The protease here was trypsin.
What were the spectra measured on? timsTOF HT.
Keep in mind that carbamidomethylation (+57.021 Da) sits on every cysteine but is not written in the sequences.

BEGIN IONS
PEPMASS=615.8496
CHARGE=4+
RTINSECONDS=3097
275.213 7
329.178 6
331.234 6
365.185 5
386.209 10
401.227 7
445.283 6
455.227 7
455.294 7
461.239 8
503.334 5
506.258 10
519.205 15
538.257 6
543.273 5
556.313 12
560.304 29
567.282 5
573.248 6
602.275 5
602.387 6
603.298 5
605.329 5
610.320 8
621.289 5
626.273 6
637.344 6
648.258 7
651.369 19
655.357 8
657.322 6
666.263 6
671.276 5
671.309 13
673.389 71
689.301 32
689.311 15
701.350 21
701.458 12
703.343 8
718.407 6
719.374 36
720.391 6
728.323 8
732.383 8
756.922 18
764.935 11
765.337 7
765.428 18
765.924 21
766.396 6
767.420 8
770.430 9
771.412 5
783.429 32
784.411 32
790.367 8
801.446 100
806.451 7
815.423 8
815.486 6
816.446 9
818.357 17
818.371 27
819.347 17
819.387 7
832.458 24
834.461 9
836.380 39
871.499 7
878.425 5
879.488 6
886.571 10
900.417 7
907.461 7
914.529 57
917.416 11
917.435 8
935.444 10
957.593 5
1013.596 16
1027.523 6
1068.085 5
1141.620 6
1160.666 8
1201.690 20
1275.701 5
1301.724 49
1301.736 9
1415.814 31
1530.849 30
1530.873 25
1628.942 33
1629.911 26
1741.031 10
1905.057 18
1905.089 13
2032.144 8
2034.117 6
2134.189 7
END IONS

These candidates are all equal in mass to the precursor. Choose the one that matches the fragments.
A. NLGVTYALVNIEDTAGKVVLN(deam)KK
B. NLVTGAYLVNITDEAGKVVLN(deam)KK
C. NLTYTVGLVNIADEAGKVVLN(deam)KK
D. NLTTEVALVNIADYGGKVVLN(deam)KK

Best fit: B
Matched fragment ions of the b and y series: 11 for A, 16 for B, 8 for C and 5 for D.

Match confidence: very likely
Assignments:
m/z 275.213: y2
m/z 401.227: y11+++
m/z 556.313: b6
m/z 602.387: y5
m/z 701.350: b7-H2O
m/z 701.458: y6
m/z 719.374: b7
m/z 756.922: y14-NH3++
m/z 765.428: y14++
m/z 765.924: y14++ isotope
m/z 806.451: y15-NH3++
m/z 815.423: b8-NH3
m/z 832.458: b8
m/z 871.499: y16++
m/z 886.571: y8
m/z 957.593: y9
m/z 1141.620: b11-NH3
m/z 1201.690: y11
m/z 1415.814: y13
m/z 1628.942: y15
m/z 1905.057: y17
m/z 2134.189: y20